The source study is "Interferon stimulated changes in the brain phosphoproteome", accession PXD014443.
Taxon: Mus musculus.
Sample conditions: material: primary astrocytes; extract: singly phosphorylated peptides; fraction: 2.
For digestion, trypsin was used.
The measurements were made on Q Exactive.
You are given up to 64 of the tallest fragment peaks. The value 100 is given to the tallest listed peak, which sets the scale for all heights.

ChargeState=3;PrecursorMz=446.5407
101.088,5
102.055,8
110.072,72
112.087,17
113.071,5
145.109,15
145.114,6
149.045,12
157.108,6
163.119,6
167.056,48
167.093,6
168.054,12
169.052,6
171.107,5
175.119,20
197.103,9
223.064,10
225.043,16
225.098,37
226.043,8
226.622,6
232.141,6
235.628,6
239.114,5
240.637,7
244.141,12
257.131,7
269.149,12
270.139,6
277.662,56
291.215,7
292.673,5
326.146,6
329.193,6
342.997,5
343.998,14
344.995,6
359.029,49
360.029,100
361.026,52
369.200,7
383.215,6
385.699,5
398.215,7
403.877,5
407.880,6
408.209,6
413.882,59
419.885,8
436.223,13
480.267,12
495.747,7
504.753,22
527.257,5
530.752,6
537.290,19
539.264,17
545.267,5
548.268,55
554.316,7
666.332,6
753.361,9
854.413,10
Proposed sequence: [iTRAQ4plex]-SHTSEGPRS[Phospho]R
How sure: secure, 98%
Matched intensity: 37%
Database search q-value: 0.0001
From protein: Protein NDRG1 (Ndrg1, Q62433)
Neutral mass: 1336.600 Da
Order not shown by the fragments: S4-S9
What each peak is:
175.12: y1 +R
232.14: b1 +[iTRAQ4plex]-S
369.20: b2 +H
235.63: b3^2 +T
157.11: y1-H2O
244.14: y2-H3PO4
554.32: y5-H3PO4
277.66: y5-H3PO4^2
385.70: y7-H3PO4^2
436.22: y8-H3PO4^2
504.75: y9-H3PO4^2
226.62: b3-H2O^2
539.26: b4-H2O
270.14: b4-H2O^2
413.88: p-H3PO4^3
326.15: int HTS
102.06: immonium E
110.07: immonium H
112.09: immonium R-NH3
145.11: whole tag